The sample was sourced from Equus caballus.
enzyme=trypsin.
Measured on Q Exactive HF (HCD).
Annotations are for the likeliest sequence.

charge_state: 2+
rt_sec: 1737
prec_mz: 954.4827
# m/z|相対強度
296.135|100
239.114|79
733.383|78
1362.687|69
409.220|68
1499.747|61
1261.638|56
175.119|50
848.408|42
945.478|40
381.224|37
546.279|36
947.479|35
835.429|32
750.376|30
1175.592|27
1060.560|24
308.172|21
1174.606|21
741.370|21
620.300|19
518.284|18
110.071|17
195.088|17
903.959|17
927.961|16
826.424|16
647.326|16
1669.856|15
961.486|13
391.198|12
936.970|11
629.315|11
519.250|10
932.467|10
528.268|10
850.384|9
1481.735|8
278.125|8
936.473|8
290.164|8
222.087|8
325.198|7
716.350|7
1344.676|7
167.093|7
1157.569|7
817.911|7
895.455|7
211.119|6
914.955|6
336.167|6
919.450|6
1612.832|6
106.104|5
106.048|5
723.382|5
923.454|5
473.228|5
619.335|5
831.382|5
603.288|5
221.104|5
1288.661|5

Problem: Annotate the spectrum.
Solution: 296.135 b3, 239.114 b2, 733.383 y6, 1362.687 y12, 409.220 b4, 1499.747 y13, 1261.638 y11, 175.119 y1, 848.408 b8, 945.478 p-18^2+, 381.224 a4, 546.279 b5, 947.479 y8, 835.429 y15^2+, 750.376 y13^2+, 1060.560 b10, 308.172 HGI internal, 1174.606 y10, 741.370 y13-18^2+, 620.300 y5, 518.284 a5, 110.071 imm H, 195.088 HG internal, 903.959 y16^2+, 826.424 y15-18^2+, 647.326 b6, 1669.856 y15, 961.486 b9, 629.315 b6-18, 519.250 y4, 528.268 b5-18, 1481.735 y13-18, 278.125 b3-18, 716.350 b7-18, 1344.676 y12-18, 167.093 HG-28 internal, 1157.569 b11-18, 211.119 a2, 1612.832 y14, 619.335 a6, 831.382 b8-17, 221.104 b2-18, 1288.661 b12

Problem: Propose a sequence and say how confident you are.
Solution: THGIHTSNIVDLTQTDR
Reliability: 0.99